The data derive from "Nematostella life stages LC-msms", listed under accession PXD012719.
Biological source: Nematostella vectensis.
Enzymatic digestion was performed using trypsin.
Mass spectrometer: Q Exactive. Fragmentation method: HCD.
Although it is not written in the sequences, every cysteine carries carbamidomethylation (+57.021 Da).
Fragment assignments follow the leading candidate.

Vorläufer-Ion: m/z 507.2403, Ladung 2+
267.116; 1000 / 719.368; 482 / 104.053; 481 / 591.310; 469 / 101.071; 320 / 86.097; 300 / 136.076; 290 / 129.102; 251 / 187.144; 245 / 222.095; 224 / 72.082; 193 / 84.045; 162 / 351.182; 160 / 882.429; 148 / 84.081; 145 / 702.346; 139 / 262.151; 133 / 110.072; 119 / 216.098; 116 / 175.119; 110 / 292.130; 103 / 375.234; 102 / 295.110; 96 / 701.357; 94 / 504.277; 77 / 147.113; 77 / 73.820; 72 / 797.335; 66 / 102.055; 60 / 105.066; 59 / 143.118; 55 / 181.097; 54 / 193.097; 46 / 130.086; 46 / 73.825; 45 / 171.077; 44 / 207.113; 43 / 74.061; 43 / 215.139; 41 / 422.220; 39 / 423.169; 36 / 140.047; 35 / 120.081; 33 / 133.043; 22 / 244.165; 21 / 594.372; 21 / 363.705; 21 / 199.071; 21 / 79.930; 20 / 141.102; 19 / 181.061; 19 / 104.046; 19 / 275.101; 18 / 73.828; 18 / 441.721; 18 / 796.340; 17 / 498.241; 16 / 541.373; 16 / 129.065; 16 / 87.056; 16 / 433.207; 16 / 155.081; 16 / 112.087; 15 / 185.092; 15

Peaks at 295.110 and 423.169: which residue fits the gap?
The spacing comes out at 128.059. That corresponds to glutamine (Q), residue mass 128.059.

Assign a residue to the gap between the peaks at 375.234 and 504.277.
The separation is 129.043, consistent with glutamate (E) at residue mass 129.043.

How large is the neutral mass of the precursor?
Evaluating 2 × (m/z − 1.00728) gives 1012.466 Da.

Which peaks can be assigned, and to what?
175.119 [y1 +R]; 262.151 [y2 +S]; 375.234 [y3 +I]; 504.277 [y4 +E]; 591.310 [y5 +S]; 719.368 [y6 +Q]; 882.429 [y7 +Y]; 441.721 [y7^2]; 295.110 [b2 +MY]; 423.169 [b3 +Q]; 701.357 [y6-18]; 702.346 [y6-17]; 351.182 [y6-18^2]; 433.207 [y7-17^2]; 267.116 [a2]; 216.098 [QS internal]; 292.130 [YQ internal]; 84.045 [imm E-18]; 86.097 [imm L/I]; 101.071 [imm Q]; 102.055 [imm E]; 104.053 [imm M]; 112.087 [imm R-17]; 136.076 [imm Y]

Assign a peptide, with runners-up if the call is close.
MYQSEISR - confident

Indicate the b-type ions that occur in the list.
b2 and b3.

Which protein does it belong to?
Uncharacterized protein (NEMVEDRAFT_v1g232574, A7S1K8), residues 72 to 79.

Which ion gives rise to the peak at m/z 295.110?
You are looking at b2 at m/z 295.110, which corresponds to the first 2 residues (MY), charge 1+.